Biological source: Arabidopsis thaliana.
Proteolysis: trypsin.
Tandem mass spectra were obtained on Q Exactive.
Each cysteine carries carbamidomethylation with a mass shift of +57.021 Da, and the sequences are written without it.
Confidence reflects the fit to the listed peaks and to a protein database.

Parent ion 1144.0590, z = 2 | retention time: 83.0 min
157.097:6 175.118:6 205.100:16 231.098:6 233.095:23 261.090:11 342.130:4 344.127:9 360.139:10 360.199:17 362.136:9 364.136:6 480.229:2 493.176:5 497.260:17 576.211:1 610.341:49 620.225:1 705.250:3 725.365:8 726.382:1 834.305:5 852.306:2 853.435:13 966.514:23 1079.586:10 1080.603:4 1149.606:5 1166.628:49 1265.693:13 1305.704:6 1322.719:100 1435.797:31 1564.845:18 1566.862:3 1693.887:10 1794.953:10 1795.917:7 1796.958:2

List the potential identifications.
{"TMMETEEIGVSILQDLHGQR": "99%"}

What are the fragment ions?
internal-GV (157.097), y1 (175.118), a2 (205.100), internal-ET (231.098), b2 (233.095), internal-ME (261.090), internal-ETE-H2O (342.130), internal-MET-H2O (344.127), internal-ETE (360.139), y3 (360.199), internal-MET (362.136), b3 (364.136), y4-NH3 (480.229), b4 (493.176), y4 (497.260), b5-H2O (576.211), y5 (610.341), b6-H2O (705.250), y6 (725.365), b7-H2O (834.305), b7 (852.306), y7 (853.435), y8 (966.514), y9 (1079.586), y10-NH3 (1149.606), y10 (1166.628), y11 (1265.693), y12-NH3 (1305.704), y12 (1322.719), y13 (1435.797), y14 (1564.845), y15 (1693.887), y16 (1794.953)

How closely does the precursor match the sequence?
Expected m/z 1144.0565; deviation +2.2 ppm.

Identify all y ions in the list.
y1, y3, y4, y5, y6, y7, y8, y9, y10, y11, y12, y13, y14, y15 and y16.